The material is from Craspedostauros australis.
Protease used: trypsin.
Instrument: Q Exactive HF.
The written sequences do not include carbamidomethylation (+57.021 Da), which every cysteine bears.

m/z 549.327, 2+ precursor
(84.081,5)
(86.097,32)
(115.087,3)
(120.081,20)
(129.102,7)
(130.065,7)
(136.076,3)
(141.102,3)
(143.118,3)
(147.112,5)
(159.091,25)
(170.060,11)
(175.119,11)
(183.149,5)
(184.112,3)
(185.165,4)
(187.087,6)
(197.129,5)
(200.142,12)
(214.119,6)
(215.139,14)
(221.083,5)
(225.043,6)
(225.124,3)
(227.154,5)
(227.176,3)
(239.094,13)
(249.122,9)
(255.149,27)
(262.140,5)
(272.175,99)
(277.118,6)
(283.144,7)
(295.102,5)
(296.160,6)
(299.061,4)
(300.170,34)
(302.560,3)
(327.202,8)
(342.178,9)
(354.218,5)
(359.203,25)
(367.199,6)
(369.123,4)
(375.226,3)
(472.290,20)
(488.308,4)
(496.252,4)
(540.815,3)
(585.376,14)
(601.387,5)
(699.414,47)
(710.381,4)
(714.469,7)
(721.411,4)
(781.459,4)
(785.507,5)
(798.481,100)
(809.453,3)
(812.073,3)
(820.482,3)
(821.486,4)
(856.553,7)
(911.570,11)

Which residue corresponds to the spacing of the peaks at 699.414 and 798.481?
The distance between the peaks is 99.067, which fits the residue mass of valine (V), 99.068.

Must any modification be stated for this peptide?
No modifications to list.

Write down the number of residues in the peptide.
Peptide length = 9 residues.

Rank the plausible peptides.
WIVNLLPSR
Certainty: 0.98

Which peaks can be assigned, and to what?
86.097 imm L/I; 159.091 imm W; 175.119 y(1); 214.119 internal VN; 227.176 internal LL; 272.175 a(2); 300.170 b(2); 327.202 internal IVN; 342.178 y(3)-NH3; 359.203 y(3); 472.290 y(4); 496.252 b(4)-NH3; 540.815 p-NH3(2+); 585.376 y(5); 699.414 y(6); 781.459 y(7)-NH3; 798.481 y(7); 911.570 y(8)

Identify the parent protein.
40S ribosomal protein S15a (CAUS1442_LOCUS10170, A0A7R9ZP51), residues 89 to 97.

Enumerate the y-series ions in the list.
y1, y3, y4, y5, y6, y7 and y8.

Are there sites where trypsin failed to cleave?
Zero.